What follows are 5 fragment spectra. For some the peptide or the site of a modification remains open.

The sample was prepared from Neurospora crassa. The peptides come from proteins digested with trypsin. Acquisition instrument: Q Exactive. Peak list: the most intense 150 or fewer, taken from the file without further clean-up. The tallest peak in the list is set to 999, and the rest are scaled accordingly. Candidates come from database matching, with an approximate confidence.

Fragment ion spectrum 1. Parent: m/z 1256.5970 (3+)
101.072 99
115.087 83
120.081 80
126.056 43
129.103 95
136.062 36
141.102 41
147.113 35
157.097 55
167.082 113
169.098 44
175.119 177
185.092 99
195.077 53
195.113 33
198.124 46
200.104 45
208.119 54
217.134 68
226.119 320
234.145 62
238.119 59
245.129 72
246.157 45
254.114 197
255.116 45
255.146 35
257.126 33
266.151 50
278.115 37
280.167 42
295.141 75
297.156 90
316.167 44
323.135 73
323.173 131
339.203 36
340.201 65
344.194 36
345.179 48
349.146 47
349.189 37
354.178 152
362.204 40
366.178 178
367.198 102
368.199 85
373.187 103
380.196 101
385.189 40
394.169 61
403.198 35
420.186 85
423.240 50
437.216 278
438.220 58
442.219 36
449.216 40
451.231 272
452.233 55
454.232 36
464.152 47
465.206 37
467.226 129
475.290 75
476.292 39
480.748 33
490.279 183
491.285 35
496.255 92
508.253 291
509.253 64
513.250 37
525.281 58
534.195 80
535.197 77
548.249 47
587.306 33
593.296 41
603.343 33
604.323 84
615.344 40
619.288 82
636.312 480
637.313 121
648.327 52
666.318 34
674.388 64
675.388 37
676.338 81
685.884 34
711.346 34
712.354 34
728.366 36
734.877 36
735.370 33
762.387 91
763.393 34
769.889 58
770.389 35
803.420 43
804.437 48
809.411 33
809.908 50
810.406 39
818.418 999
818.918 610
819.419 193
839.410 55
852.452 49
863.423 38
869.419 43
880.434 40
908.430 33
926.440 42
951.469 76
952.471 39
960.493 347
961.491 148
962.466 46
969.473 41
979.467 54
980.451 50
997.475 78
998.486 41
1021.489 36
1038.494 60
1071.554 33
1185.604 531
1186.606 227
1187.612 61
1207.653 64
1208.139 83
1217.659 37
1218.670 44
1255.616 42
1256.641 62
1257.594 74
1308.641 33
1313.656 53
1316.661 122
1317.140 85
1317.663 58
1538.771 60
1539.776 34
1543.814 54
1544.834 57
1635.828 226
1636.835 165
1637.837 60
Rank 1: AS[Phospho]PQAAQPFASPPANSPFQSAPPQQPQPTGTNPFAR (prob. 98%)
Molecular formula: C164H244N47O54P
Calculated monoisotopic mass: 3766.7529 Da
Intensity explained: 68%
Observed mass: 3766.769 Da
Residues the ladder does not order: A1-Q4, A5-S11, P12-A21, P23-Q24, P26-Q27, P28-T29, G30-T31, P33-F34
Peak identities: 818.42 y15++, 818.92 y15++ 13C, 1185.60 y11, 636.31 b7-H3PO4, 960.49 y9, 226.12 internal-PQ, 508.25 b6-H3PO4, 437.22 b5-H3PO4, 451.23 internal-PPQQ, 1186.61 y11 13C, 1635.83 y15, 819.42 y15++ 13C2, 490.28 y4, 366.18 b4-H3PO4, 175.12 y1, 1636.84 y15 13C, 354.18 internal-PQQ, 961.49 y9 13C, 323.17 internal-PPQ, 467.23 internal-PPANS, 1316.66 y25++, 637.31 b7-H3PO4 13C, 167.08 internal-SP-H2O, 373.19 y7-NH3++, 380.20 internal-PPAN, 185.09 internal-SP, 101.07 immonium Q, 496.26 internal-PQAAQ, 762.39 y7, 297.16 internal-PQA, 604.32 y5, 676.34 internal-PPQQPQ, 120.08 immonium F, 951.47 b10-H3PO4, 245.13 internal-PF, 217.13 internal-PF-CO, 509.25 b6-H3PO4 13C, 1187.61 y11 13C2, 1538.77 y14, 1637.84 y15 13C2, 1038.49 b11-H3PO4, 238.12 b3-H3PO4, 769.89 y14++, 438.22 b5-H3PO4 13C, 452.23 internal-PPQQ 13C, 157.10 internal-SP-CO, 1313.66 y12, 648.33 y12-H2O++, 266.15 internal-PPA, 809.91 y15-NH3++, 464.15 b4, 198.12 internal-PQ-CO, 200.10 internal-QA, 246.16 y2, 316.17 internal-PFA, 169.10 internal-PA, 593.30 y11++, 141.10 internal-PA-CO, 880.43 b9-H3PO4, 810.41 y15-NH3++ 13C, 952.47 b10-H3PO4 13C, 403.20 internal-PFAS, 491.29 y4 13C, 770.39 y14++ 13C, 1539.78 y14 13C, 763.39 y7 13C, 257.13 internal-QQ, 195.11 internal-PP, 480.75 y9++, 809.41 y15-H2O++

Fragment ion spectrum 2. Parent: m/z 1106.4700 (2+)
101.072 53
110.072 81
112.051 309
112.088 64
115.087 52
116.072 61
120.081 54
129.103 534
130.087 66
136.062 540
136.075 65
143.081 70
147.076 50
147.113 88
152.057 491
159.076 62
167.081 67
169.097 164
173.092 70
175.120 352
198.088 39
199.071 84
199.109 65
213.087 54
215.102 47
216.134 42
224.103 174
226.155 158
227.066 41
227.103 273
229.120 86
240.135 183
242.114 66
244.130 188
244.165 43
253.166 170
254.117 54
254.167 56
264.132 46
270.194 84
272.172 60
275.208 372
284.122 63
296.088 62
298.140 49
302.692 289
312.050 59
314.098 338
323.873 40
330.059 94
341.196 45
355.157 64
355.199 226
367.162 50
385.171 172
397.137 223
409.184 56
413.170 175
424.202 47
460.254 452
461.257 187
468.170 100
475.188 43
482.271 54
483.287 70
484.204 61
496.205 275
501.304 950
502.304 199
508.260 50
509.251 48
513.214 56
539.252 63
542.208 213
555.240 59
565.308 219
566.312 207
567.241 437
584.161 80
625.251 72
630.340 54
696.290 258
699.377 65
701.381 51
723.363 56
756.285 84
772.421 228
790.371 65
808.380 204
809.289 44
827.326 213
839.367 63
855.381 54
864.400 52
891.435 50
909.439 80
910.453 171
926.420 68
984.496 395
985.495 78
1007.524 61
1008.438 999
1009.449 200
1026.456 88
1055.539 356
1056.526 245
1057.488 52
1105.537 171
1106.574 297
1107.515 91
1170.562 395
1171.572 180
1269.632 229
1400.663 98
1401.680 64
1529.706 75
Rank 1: ATS[Phospho]EDVEMVDAPDAAEPEKK (prob. 90%); AT[Phospho]SEDVEMVDAPDAAEPEKK (prob. 10%)
Molecular formula: C88H143N22O40PS
Calculated monoisotopic mass: 2210.9290 Da
Intensity explained: 29%
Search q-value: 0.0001
Observed mass: 2210.925 Da
Residues the ladder does not order: A1-T2, S3-D5, P12-D13, P17-E18
Peak identities (top candidate): 501.30 y4, 129.10 y1-H2O, 1170.56 y11, 984.50 y9, 275.21 y2, 1055.54 y10, 1269.63 y12, 772.42 y7, 355.20 internal-PEK, 502.30 y4 13C, 1171.57 y11 13C, 1400.66 y13, 147.11 y1, 584.16 b5, 985.50 y9 13C, 1529.71 y14, 483.29 y4-H2O, 173.09 b2, 130.09 y1-NH3, 242.11 b3-H3PO4, 284.12 internal-DAP, 484.20 internal-PDAAE, 630.34 y5, 1057.49 parent-H3PO4++, 701.38 y6, 298.14 internal-AEP, 475.19 internal-DVEM

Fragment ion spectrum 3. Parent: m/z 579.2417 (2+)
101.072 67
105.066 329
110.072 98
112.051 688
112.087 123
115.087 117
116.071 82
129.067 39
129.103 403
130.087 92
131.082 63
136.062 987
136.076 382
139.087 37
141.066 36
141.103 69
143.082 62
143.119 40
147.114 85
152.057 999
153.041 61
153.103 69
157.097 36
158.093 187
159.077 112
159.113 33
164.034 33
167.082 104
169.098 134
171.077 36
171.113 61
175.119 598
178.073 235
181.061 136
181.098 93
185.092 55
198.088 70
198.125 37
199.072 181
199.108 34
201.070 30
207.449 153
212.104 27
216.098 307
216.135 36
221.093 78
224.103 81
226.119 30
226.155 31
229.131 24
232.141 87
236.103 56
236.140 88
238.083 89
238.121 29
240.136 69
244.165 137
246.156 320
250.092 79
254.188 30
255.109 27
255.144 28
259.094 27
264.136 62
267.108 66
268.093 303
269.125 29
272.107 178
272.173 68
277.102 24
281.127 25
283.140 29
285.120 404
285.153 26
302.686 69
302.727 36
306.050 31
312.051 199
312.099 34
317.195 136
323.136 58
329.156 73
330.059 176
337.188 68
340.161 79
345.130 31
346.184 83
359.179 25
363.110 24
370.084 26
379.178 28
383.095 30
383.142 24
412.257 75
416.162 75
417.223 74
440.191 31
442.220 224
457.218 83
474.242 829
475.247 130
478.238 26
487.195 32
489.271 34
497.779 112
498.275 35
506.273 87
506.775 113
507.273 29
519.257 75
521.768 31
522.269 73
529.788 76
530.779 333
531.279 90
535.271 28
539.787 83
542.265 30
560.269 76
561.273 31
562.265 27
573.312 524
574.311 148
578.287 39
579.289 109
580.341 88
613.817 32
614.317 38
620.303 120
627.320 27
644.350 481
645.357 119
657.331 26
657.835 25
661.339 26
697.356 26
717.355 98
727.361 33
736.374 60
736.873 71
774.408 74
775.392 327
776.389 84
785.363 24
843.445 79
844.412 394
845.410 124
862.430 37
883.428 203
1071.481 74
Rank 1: SQS[Phospho]MAVGANGR (prob. 99%)
Molecular formula: C41H73N16O19PS
Calculated monoisotopic mass: 1156.4696 Da
Intensity explained: 32%
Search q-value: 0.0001
Observed mass: 1156.469 Da
Residues the ladder does not order: S1-Q2
Peak identities: 474.24 y5, 175.12 y1, 573.31 y6, 644.35 y7, 285.12 b3-H3PO4, 844.41 y9-H3PO4, 775.39 y8, 216.10 b2, 158.09 y1-NH3, 199.07 b2-NH3, 574.31 y6 13C, 475.25 y5 13C, 845.41 y9-H3PO4 13C, 112.09 immonium R-NH3, 645.36 y7 13C, 232.14 y2, 776.39 y8 13C, 457.22 y5-NH3, 346.18 y3, 416.16 b4-H3PO4, 417.22 y4, 329.16 y3-NH3, 198.09 b2-H2O, 101.07 immonium Q, 487.20 b5-H3PO4, 383.10 b3, 627.32 y7-NH3, 370.08 internal-S[Phospho]MA

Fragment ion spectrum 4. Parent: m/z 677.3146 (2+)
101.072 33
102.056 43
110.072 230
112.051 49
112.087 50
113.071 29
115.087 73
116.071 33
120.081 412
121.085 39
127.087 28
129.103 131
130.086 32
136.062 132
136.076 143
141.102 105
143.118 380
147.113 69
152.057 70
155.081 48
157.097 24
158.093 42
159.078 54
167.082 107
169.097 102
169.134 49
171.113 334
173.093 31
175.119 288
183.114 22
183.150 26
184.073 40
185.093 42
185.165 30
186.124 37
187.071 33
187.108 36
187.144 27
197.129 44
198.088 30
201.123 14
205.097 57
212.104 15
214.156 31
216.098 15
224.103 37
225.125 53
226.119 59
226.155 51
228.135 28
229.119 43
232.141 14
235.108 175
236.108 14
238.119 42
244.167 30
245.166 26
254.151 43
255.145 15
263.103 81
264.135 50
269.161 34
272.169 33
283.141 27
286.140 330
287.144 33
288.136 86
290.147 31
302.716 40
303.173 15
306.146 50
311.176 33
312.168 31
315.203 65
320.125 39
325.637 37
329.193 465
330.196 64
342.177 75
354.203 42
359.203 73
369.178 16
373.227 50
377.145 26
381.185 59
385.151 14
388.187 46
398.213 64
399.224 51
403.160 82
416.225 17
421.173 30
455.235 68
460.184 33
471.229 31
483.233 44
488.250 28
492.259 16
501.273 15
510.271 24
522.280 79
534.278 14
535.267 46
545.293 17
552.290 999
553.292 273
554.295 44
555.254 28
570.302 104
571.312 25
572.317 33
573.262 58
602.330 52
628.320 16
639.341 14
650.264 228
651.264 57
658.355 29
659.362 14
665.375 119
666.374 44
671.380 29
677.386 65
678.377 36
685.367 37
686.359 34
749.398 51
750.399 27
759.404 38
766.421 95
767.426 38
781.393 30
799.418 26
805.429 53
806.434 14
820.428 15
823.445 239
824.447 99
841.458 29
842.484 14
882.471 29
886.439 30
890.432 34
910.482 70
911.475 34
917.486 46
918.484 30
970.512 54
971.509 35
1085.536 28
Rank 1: GLDFGTIPGS[Phospho]PGR (prob. 99%)
Molecular formula: C56H89N16O21P
Calculated monoisotopic mass: 1352.6126 Da
Intensity explained: 56%
Observed mass: 1352.615 Da
Residues the ladder does not order: G1-L2, F4-I7, P8-S10
Peak identities: 552.29 y6-H3PO4, 329.19 y3, 120.08 immonium F, 143.12 a2, 171.11 b2, 286.14 b3, 175.12 y1, 553.29 y6-H3PO4 13C, 823.45 y9-H3PO4, 650.26 y6, 235.11 internal-DF-CO, 665.38 y7-H3PO4, 824.45 y9-H3PO4 13C, 766.42 y8-H3PO4, 288.14 internal-FGT-H2O, 263.10 internal-DF, 455.24 y5-H3PO4, 330.20 y3 13C, 398.21 y4-H3PO4, 573.26 b6-H2O, 205.10 internal-FG, 651.26 y6 13C, 970.51 y10-H3PO4, 159.08 internal-GT, 306.15 internal-FGT, 112.09 immonium R-NH3, 155.08 internal-PG, 666.37 y7-H3PO4 13C, 554.30 y6-H3PO4 13C2, 229.12 internal-LD, 158.09 y1-NH3, 320.13 internal-DFG, 121.09 immonium F 13C, 767.43 y8-H3PO4 13C, 325.64 y6++, 971.51 y10-H3PO4 13C, 287.14 b3 13C, 312.17 y3-NH3, 421.17 internal-DFGT, 127.09 internal-PG-CO, 1085.54 y11-H3PO4, 628.32 parent-H3PO4++, 201.12 internal-LD-CO, 232.14 y2

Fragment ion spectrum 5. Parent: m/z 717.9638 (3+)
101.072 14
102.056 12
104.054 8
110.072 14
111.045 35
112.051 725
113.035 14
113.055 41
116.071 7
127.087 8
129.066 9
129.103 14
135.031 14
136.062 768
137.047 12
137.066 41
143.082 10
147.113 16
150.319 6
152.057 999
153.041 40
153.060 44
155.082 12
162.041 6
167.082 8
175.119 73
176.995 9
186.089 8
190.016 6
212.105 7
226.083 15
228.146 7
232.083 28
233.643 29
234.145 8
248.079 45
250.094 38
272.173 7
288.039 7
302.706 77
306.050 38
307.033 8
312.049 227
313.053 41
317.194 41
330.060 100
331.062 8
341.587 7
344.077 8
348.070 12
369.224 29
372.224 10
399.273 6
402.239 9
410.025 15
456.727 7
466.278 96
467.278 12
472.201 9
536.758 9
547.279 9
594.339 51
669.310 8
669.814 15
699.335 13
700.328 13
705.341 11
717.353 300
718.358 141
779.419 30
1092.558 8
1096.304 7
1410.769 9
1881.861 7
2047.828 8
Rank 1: DPSAHPDDS[Phospho]ENGAGQGAPPPR (prob. 45%); DPS[Phospho]AHPDDSENGAGQGAPPPR (prob. 45%)
Observed mass: 2150.870 Da
Peak identities (top candidate): 466.28 y4, 175.12 y1, 594.34 y6, 779.42 y8, 369.22 y3, 233.64 y4++, 110.07 immonium H, 101.07 immonium Q, 467.28 y4 13C, 102.06 immonium E, 234.15 y4++ 13C, 272.17 y2